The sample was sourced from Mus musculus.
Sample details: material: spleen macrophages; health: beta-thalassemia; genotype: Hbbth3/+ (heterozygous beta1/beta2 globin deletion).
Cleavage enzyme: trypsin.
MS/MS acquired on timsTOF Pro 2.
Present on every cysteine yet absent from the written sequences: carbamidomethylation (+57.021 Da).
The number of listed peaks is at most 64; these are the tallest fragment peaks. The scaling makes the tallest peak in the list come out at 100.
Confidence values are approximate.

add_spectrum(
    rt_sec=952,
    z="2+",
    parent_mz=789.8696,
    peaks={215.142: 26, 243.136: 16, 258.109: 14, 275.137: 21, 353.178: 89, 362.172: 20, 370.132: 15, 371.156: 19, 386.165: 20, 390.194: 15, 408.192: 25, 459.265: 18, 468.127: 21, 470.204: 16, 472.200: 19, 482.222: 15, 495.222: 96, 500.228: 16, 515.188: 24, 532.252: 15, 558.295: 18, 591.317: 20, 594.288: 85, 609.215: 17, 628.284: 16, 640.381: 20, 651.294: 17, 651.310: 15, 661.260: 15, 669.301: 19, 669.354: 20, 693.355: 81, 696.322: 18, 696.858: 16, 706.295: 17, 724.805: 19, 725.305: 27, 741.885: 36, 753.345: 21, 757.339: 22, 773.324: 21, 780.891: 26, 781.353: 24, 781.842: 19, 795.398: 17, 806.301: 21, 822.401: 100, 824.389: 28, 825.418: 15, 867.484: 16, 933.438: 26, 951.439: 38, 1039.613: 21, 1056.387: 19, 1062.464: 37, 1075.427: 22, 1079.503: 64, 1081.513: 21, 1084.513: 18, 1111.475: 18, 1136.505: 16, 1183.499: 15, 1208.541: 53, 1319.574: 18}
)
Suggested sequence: ELQEQEEVVSCTK
Confidence: 99%
Formula: C64H107N17O27S
Monoisotopic mass: 1577.7243 Da
Explained intensity: 53%
Bond coverage: 9 of 12
Protein: Early endosome antigen 1 (Eea1, Q8BL66)
Protein positions: 773-785
Observed mass: 1577.725 Da
Order not shown by the fragments: E1-L2, C11-K13
What each peak is: [(408.192, "y3"), (495.222, "y4"), (594.288, "y5"), (693.355, "y6"), (822.401, "y7"), (951.439, "y8"), (1079.503, "y9"), (1208.541, "y10"), (243.136, "b2"), (500.228, "b4"), (628.284, "b5"), (757.339, "b6"), (1084.513, "b9"), (933.438, "y8-H2O"), (1062.464, "y9-NH3"), (1319.574, "y11-NH3"), (353.178, "b3-H2O"), (482.222, "b4-H2O"), (215.142, "a2"), (781.353, "parent-NH3²⁺"), (258.109, "int(QE)"), (386.165, "int(QEQ)")]